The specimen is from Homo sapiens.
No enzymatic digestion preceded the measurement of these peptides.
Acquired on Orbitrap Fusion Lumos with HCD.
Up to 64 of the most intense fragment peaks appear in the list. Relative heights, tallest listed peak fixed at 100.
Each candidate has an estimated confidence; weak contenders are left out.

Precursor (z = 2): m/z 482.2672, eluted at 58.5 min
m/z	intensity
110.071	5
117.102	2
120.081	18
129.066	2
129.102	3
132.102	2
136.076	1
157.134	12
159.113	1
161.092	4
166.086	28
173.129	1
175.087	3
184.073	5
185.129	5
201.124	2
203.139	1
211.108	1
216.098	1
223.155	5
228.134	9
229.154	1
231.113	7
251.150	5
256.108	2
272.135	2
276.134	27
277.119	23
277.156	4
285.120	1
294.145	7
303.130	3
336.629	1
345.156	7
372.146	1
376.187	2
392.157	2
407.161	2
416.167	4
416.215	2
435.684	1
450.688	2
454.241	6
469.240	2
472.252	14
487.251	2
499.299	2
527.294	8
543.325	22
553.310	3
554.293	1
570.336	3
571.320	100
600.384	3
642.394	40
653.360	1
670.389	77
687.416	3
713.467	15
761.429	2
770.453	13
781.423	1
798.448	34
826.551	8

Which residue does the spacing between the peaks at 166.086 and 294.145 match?
They sit 128.059 apart, and that matches glutamine (Q) (residue mass 128.059).

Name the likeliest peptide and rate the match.
RDVTVVQF
Confidence: near certain, 99%

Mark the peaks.
120.081: imm(F)
166.086: y1
173.129: internal VT-CO
201.124: internal VT
228.134: internal VQ
272.135: b2
276.134: y2-H2O
277.119: y2-NH3
277.156: b5-H2O++
294.145: y2
376.187: y3-NH3
454.241: b4-H2O
472.252: b4
543.325: a5
553.310: b5-H2O
554.293: b5-NH3
571.320: b5
642.394: a6
653.360: b6-NH3
670.389: b6
770.453: a7
781.423: b7-NH3
798.448: b7